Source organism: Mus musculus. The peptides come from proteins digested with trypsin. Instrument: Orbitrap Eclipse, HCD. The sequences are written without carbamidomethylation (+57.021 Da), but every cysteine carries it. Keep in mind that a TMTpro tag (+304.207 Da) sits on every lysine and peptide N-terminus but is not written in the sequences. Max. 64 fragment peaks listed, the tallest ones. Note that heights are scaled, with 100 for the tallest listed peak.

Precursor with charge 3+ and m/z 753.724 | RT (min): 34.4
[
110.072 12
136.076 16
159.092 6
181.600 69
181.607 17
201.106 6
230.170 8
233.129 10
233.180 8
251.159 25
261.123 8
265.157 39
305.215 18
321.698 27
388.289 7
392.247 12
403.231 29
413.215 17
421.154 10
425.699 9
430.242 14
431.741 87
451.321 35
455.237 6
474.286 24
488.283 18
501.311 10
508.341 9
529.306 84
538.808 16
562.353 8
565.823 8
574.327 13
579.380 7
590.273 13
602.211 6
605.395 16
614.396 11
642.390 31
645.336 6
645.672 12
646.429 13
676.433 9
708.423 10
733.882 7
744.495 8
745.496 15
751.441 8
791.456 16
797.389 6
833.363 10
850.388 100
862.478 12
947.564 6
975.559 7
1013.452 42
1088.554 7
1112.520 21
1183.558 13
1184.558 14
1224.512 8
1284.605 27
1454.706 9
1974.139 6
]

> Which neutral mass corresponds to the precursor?
2258.150 Da [(m/z − 1.00728) × 3].

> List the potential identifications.
SHLYGITAVYPYCPTGR
Conf.: 0.99

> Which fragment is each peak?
{"430.242": "y4", "590.273": "y5", "850.388": "y7", "425.699": "y7 2+", "1013.452": "y8", "1112.520": "y9", "1183.558": "y10", "1284.605": "y11", "1454.706": "y13", "392.247": "b1", "529.306": "b2", "265.157": "b2 2+", "642.390": "b3", "321.698": "b3 2+", "403.231": "b4 2+", "862.478": "b5", "431.741": "b5 2+", "975.559": "b6", "488.283": "b6 2+", "538.808": "b7 2+", "574.327": "b8 2+", "413.215": "y4-NH3", "833.363": "y7-NH3", "501.311": "a2", "614.396": "a3", "947.564": "a6", "233.129": "YP-CO internal", "261.123": "YP internal", "421.154": "PYC internal", "110.072": "H immonium", "136.076": "Y immonium", "305.215": "tag ion", "1184.558": "y10 isotope"}